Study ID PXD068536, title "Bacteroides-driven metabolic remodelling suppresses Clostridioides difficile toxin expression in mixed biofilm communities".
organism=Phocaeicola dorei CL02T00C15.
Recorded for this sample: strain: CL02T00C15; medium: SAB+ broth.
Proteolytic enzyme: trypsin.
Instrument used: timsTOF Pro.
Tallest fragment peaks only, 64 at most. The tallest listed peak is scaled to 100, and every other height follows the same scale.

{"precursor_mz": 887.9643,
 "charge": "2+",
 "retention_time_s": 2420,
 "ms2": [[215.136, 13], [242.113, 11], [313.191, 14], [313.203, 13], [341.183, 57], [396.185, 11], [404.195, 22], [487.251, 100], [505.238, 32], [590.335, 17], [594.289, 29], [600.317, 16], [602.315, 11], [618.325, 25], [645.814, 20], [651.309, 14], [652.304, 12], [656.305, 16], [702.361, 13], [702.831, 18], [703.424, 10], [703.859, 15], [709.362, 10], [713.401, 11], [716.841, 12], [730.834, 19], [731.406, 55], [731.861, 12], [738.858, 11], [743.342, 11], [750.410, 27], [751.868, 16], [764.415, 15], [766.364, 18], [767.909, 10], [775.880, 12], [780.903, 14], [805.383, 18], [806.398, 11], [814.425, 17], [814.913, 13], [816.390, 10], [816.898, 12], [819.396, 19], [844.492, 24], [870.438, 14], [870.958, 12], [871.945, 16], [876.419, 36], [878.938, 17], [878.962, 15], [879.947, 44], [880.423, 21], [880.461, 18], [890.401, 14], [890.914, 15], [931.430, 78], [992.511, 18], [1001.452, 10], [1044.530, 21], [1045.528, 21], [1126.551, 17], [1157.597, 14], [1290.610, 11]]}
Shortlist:
1. FQQTLILPDDVDKDK [99%]
Error: -0.5 ppm
Order not shown by the fragments: P8-D14
Annotation:
m/z 404.195: b3
m/z 487.251: y4-H2O
m/z 505.238: b4
m/z 600.317: b5-H2O
m/z 618.325: b5
m/z 713.401: b6-H2O
m/z 731.406: b6
m/z 750.410: y13 2+
m/z 806.398: b14-NH3 2+
m/z 814.425: y14 2+
m/z 814.913: b14 2+
m/z 816.390: y7-H2O
m/z 844.492: b7
m/z 878.962: parent-H2O 2+
m/z 931.430: y8
m/z 1044.530: y9
m/z 1045.528: y9 iso1
m/z 1157.597: y10